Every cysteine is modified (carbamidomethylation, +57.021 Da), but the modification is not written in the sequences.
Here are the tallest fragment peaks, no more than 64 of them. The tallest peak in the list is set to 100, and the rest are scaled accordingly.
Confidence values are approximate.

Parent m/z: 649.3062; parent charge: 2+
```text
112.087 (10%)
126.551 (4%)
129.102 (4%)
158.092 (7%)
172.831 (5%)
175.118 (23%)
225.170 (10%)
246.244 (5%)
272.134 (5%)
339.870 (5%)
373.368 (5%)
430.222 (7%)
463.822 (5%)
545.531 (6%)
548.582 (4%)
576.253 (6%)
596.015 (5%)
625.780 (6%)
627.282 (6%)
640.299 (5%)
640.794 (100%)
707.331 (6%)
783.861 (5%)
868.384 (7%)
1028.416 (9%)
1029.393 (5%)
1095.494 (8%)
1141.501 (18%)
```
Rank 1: RLCYNTNSNR (secure, 99%)
Mods: only the fixed ones | Chemical formula: C51H84N20O18S | Theoretical neutral mass: 1296.5993 Da | Share of listed intensity explained: 70% | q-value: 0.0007 | Protein match: Large ribosomal subunit protein eL34 (MEDL_63093, A0A8S3V270) | Residues: 96-105 | Taxon: Mytilus edulis | Order not fixed by the main ion series: Y4-N5, T6-N9
Fragment matches:
imm R-NH3	112.087
y1-NH3	158.092
y1	175.118
y2-NH3	272.134
b3	430.222
b4-NH3	576.253
precursor-H2O 2+	640.299
precursor-NH3 2+	640.794
b5	707.331
y7	868.384
y8	1028.416
y9	1141.501

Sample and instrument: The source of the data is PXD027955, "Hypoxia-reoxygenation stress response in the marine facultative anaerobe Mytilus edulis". Taxonomy: Mytilus edulis. Conditions of this sample: material: digestive gland mitochondria; extract: phosphoprotein enrichment; treatment: hypoxia-reoxygenation (10 min anoxia, 15 min reoxygenation). Proteins were proteolysed with trypsin. For these measurements the instrument was Q Exactive.